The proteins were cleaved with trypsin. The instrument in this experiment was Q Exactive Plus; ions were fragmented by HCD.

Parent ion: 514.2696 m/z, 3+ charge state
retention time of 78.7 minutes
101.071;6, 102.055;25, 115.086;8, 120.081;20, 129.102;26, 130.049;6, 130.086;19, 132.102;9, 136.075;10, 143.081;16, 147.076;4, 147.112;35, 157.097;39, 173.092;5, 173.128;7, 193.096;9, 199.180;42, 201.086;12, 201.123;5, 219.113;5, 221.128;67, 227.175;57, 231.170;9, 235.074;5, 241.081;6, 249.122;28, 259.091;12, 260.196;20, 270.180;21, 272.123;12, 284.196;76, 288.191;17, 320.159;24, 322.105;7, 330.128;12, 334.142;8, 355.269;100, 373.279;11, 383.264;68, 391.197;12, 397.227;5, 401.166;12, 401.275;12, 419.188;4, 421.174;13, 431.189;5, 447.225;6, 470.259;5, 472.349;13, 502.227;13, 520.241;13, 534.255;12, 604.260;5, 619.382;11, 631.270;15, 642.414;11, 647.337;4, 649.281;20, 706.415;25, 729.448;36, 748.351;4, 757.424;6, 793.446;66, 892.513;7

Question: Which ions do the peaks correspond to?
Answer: 355.27 y3-H2O, 221.13 a2, 793.45 y7, 729.45 y7-CH4SO, 147.11 y1, 249.12 b2, 129.10 y1-H2O, 706.42 y6, 102.06 immonium E, 320.16 b3, 260.20 y2, 649.28 b6, 120.08 immonium F, 130.09 y1-NH3, 631.27 b6-H2O, 421.17 internal VSSM(ox), 520.24 b5, 502.23 b5-H2O, 472.35 y4, 401.17 internal AAEE, 272.12 internal AAE, 330.13 internal AEE, 391.20 b4, 619.38 y5, 373.28 y3, 642.41 y6-CH4SO, 334.14 internal SM(ox)V, 322.11 internal SSM(ox), 892.51 y8, 447.23 internal SM(ox)VL, 397.23 y7^2, 419.19 internal FAAE, 748.35 b7

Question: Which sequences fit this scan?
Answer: {"TFAAEEVSSM(ox)VLIK": 0.99}

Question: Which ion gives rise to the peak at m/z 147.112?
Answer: The peak at m/z 147.112 is y1: the last residue (K), charge 1+.

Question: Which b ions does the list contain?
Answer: b2, b3, b4, b5, b6 and b7.

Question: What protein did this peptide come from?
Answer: Uncharacterized protein (AXG93_3506s1130, A0A176VKF2), residues 117 to 130.